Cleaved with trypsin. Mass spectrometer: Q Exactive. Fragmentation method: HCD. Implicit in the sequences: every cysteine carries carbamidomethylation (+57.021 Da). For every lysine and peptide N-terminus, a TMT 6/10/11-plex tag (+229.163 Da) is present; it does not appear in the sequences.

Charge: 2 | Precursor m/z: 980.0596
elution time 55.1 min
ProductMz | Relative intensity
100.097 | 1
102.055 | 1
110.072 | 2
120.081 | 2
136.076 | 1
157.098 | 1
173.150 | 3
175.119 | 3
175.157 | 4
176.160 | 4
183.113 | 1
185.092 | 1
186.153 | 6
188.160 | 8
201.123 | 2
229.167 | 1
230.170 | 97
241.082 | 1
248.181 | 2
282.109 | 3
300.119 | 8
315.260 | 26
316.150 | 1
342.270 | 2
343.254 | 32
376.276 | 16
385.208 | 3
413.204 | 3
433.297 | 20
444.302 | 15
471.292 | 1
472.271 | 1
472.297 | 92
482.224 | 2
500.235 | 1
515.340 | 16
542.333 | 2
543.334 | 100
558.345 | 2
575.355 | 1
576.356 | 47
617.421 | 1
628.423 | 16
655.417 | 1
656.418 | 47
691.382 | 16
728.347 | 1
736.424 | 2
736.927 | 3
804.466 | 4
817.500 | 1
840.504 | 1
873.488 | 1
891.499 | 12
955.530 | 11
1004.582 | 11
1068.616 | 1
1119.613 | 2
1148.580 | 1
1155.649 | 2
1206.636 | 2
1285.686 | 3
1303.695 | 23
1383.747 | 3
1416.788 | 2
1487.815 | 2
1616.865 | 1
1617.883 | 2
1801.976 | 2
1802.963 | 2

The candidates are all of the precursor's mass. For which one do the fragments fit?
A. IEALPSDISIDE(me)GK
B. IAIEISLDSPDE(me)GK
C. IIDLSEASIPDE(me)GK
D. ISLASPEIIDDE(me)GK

A = IEALPSDISIDE(me)GK.

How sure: 0.90
Peak labels: {"b3+": 543.334, "tag ion": 230.170, "b2+": 472.297, "b4+": 656.418, "y3+": 576.356, "b1+": 343.254, "a1+": 315.260, "y10+": 1303.695, "y2+": 433.297, "y1+": 376.276, "y4+": 691.382, "a3+": 515.340, "a4+": 628.423, "a2+": 444.302, "y6+": 891.499, "y7+": 1004.582, "b7+": 955.530, "int. PSD": 300.119, "y5+": 804.466, "b11+": 1383.747, "int. PSD-H2O": 282.109, "int. LPSD": 413.204, "y10-H2O+": 1285.686, "y3-H2O+": 558.345, "y8+": 1119.613, "y11+": 1416.788, "y12+": 1487.815, "y9+": 1206.636, "int. IS": 201.123, "b9+": 1155.649, "y13+": 1616.865, "int. PS": 185.092, "b8+": 1068.616, "int. PSDIS": 500.235, "int. SDI": 316.150, "int. IS-H2O": 183.113, "b6+": 840.504, "y6-H2O+": 873.488, "imm(E)": 102.055, "int. PS-CO": 157.098}